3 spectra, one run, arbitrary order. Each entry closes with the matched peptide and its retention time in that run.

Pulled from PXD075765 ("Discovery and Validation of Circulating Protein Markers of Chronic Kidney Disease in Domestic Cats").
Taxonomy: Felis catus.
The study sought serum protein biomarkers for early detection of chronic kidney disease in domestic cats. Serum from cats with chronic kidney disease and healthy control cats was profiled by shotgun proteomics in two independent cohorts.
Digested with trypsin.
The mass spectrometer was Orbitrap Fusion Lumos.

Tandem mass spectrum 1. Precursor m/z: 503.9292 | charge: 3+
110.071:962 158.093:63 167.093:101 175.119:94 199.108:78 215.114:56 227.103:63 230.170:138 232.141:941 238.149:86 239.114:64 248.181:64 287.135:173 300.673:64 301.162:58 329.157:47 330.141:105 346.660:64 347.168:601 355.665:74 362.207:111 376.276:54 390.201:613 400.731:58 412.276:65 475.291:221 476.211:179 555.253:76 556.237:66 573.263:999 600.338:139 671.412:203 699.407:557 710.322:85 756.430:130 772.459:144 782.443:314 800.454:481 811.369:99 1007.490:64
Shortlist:
  [+229.1629]-C[+57.0215]LPVTHPEN[+0.9840]GR | 99%
Marked peaks: Imm-H = 110.071, y1-17 = 158.093, y1 = 175.119, int. PE-28 = 199.108, y2-17 = 215.114, int. PE = 227.103, whole tag = 230.170, y2 = 232.141, int. TH = 239.114, y5(2+) = 287.135, y3-18 = 329.157, y3-17 = 330.141, y6-18(2+) = 346.660, y3 = 347.168, y6(2+) = 355.665, a1 = 362.207, b1 = 390.201, a2 = 475.291, y4 = 476.211, y5-18 = 555.253, y5-17 = 556.237, y5 = 573.263, b3 = 600.338, a4 = 671.412, b4 = 699.407, y6 = 710.322, a5 = 772.459, b5-18 = 782.443, b5 = 800.454, y7 = 811.369, y9 = 1007.490
Eluted at 25.2 min

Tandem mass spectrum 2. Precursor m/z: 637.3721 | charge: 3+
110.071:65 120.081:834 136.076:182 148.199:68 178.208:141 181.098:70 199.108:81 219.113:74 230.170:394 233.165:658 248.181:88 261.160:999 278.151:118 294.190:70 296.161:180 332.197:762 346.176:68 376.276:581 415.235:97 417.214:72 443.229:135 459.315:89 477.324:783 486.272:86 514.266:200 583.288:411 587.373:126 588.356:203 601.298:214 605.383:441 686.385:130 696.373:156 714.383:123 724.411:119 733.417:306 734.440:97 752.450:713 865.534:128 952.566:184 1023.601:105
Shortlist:
  IFAIPPTFASIFQTK[+229.1629] | 99%
Marked peaks: Imm-F = 120.081, int. PT-18 = 181.098, int. PT = 199.108, int. FA = 219.113, whole tag = 230.170, a2 = 233.165, b2 = 261.160, int. PPT-18 = 278.151, y3-18(2+) = 294.190, int. PPT = 296.161, b3 = 332.197, int. PTF = 346.176, y1 = 376.276, int. PTFA = 417.214, int. PPTF = 443.229, y2-18 = 459.315, y2 = 477.324, int. PPTFA = 514.266, y3-18 = 587.373, y3-17 = 588.356, int. PPTFAS = 601.298, y3 = 605.383, y11-18(2+) = 724.411, y11(2+) = 733.417, y4-18 = 734.440, y4 = 752.450, y5 = 865.534, y6 = 952.566, y7 = 1023.601
Eluted at 148.3 min

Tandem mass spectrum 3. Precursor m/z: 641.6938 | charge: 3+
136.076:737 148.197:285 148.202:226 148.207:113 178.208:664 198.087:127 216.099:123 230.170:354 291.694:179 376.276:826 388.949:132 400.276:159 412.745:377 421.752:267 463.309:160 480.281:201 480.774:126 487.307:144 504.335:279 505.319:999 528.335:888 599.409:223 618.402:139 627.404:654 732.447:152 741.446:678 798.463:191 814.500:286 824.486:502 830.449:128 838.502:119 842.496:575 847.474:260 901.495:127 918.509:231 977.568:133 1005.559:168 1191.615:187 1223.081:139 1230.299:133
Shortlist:
  [+229.1629]-LGQVNTYADNLQ[+0.9840]K[+229.1629] | 98%
Marked peaks: Imm-Y = 136.076, int. NT-18 = 198.087, int. NT = 216.099, whole tag = 230.170, y1 = 376.276, b2 = 400.276, y2-18 = 487.307, y2 = 505.319, b3 = 528.335, a4 = 599.409, y3 = 618.402, b4 = 627.404, y4 = 732.447, b5 = 741.446, a6 = 814.500, b6-18 = 824.486, y5-17 = 830.449, b6 = 842.496, y5 = 847.474, y6 = 918.509, a7 = 977.568, b7 = 1005.559, b9 = 1191.615
Eluted at 91.4 min